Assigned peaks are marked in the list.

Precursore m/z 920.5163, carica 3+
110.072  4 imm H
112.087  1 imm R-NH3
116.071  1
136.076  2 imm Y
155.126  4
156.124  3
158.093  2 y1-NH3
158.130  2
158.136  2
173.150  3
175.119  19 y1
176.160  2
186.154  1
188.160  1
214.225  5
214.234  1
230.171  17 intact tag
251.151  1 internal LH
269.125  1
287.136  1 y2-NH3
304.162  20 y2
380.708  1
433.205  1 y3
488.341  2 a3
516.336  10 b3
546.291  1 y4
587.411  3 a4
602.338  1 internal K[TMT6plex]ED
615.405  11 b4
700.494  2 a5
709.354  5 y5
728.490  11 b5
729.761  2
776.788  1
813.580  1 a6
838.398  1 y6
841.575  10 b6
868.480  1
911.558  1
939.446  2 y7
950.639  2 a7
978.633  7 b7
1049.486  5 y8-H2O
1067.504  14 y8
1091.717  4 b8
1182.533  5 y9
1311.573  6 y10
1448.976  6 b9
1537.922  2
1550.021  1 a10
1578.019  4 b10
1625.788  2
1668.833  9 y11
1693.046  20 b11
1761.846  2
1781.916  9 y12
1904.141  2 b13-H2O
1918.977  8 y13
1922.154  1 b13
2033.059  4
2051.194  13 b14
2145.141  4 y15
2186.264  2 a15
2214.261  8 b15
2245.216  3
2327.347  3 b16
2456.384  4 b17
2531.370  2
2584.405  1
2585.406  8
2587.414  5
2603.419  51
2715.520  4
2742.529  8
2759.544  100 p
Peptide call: GTK[TMT6plex]VILHLK[TMT6plex]EDQTEYLEER [almost certain]
Chemical formula: C117[13C]8H205N29[15N]2O38
Theoretical neutral mass: 2758.5271 Da
Mass error: -0.0 ppm
Share of listed intensity explained: 74%
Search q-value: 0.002
Stretches of unproven order: G1-K3

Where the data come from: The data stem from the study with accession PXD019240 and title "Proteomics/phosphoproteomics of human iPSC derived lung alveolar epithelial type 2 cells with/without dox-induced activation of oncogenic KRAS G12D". Taxonomy: Homo sapiens. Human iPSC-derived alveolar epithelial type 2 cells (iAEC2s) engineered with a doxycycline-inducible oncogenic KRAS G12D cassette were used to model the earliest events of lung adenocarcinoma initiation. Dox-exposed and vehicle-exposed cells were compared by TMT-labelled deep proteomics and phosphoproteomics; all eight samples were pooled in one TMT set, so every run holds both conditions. Recorded for this sample: strain: iPSC line with NKX2-1 GFP and SFTPC tdTomato reporters; material: iPSC-derived alveolar epithelial type 2 cells; genotype: doxycycline-inducible KRAS G12D in AAVS1; extract: whole proteome; tmt mix: doxycycline vs vehicle. The sample was digested using trypsin. Instrument | Q Exactive HF-X. The peak lists were processed by MaxQuant, which moves fragments of known charge to their 1+ m/z.